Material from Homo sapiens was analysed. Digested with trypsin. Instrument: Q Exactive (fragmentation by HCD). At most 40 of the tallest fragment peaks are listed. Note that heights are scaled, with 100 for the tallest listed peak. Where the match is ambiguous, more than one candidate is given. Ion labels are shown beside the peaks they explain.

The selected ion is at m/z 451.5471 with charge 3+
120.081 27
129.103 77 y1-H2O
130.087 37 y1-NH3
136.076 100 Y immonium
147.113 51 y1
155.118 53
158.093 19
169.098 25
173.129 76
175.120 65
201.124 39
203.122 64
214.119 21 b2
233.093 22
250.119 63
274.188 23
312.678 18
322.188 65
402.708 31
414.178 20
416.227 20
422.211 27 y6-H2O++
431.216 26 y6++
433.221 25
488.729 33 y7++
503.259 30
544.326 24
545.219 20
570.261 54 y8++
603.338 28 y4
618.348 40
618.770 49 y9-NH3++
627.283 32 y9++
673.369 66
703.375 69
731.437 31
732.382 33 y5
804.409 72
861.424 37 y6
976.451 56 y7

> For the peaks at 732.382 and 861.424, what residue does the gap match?
Taking the difference yields 129.042, in agreement with glutamate (E), residue mass 129.043.

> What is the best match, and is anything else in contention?
#1 VNYDEENWRK	0.99